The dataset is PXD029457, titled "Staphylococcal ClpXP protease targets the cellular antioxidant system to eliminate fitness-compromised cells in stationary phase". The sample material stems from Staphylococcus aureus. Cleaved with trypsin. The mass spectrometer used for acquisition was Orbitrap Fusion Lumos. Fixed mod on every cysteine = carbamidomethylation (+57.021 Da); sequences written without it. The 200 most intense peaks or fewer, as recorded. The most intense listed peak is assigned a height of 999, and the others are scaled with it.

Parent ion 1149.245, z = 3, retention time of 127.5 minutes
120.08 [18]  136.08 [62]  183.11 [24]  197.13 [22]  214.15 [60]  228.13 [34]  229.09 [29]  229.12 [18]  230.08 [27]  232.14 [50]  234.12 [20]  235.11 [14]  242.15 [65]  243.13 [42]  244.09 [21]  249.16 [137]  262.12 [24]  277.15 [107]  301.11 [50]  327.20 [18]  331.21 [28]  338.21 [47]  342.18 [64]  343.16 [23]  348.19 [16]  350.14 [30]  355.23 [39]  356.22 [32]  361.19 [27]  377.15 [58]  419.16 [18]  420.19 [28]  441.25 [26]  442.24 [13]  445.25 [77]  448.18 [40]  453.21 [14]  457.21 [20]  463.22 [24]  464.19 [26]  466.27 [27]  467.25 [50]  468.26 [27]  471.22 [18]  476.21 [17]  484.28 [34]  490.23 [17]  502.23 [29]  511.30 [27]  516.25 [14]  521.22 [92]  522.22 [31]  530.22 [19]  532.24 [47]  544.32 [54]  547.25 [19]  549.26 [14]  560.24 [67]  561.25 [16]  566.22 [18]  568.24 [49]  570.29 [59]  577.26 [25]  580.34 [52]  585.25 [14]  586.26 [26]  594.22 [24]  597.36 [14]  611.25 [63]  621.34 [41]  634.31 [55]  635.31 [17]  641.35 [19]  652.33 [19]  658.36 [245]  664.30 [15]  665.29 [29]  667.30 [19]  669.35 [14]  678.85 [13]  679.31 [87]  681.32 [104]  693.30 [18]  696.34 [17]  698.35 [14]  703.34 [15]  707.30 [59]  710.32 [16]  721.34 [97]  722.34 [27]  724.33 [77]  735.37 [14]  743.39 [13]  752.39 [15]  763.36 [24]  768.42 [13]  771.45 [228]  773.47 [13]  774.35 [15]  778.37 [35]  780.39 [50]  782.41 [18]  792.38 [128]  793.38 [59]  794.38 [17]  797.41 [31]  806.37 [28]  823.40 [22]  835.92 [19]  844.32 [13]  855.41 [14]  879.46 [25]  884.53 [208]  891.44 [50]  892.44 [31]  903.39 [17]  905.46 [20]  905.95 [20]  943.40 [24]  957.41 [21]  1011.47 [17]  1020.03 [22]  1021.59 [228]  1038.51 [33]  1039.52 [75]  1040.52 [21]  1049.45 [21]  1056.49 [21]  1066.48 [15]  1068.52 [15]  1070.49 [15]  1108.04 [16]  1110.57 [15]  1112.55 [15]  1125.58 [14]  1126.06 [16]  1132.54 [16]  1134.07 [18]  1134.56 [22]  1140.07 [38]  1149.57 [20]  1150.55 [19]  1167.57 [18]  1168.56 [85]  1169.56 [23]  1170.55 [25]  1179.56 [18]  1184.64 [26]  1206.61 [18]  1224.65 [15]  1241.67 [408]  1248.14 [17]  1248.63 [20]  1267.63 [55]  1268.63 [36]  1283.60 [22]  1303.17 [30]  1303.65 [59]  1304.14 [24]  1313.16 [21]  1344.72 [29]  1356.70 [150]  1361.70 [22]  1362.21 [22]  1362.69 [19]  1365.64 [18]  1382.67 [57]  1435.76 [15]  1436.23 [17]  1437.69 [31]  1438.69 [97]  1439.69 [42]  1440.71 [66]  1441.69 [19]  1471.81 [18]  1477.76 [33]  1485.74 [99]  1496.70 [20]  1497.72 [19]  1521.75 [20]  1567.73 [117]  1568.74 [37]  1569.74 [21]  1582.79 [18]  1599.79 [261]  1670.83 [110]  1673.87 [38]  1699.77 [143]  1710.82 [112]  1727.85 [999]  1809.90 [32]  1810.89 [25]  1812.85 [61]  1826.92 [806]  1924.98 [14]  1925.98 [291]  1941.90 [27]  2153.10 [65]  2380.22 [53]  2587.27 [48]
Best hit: IYADNFVQDLNNLVVGANEDGYHLINVNVGR [very strong]
PTMs: none
Molecular formula: C152H233N43O49
Calculated mass: 3444.7062 Da
Intensity explained: 60%
Bonds covered: 28 of 30
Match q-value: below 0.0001
From protein: Proline--tRNA ligase (proS, Q99UK9)
Position in protein: 343-373
Species: Staphylococcus aureus
Order not shown by the fragments: I1-Y2, G30-R31
Peak annotations: y_16 1727.85; y_17 1826.92; y_11 1241.67; y_18 1925.98; y_14 1599.79; y_6 658.36; y_9 1021.59; y_7 771.45; y_8 884.53; y_12 1356.70; a_2 249.16; y_16-NH3 1710.82; y_15 1670.83; b_2 277.15; y_13 1485.74; b_6 724.33; y_4 445.25; b_5-NH3 560.24; y_20 2153.10; LNN internal 342.18; Y immonium 136.08; y_24-NH3^2 1303.65; b_6-NH3 707.30; DNF internal 377.15; y_5 544.32; y_22 2380.22; ADN internal 301.11; y_2 232.14; y_11^2 621.34; ADNF internal 448.18; VQ internal 228.13; y_17-NH3 1809.90; YAD internal 350.14; y_24-H2O^2 1303.17; NN internal 229.09; b_7-NH3 806.37; y_3 331.21; DN internal 230.08; NFV internal 361.19; y_9^2 511.30; y_10 1184.64; NNLV internal 441.25; b_5 577.26; y_24-NH3^2+i 1304.14; b_4 463.22; NF internal 262.12; VQD internal 343.16; b_7 823.40; y_25^2+i 1362.21; y_19^2 1020.03; y_25^2 1361.70; QD internal 244.09; b_9-NH3 1049.45; y_17-NH3^2 905.46; NF-CO internal 234.12; DLNN internal 457.21; y_15^2 835.92; DL internal 229.12; b_10 1179.56; QDLN internal 471.22; y_21^2 1134.07; NLV internal 327.20; F immonium 120.08; y_23^2 1248.14; a_6 696.34; FVQD internal 490.23; DNFV internal 476.21; b_3 348.19; b_9 1066.48; y_11-NH3 1224.65; YA internal 235.11; y_12^2 678.85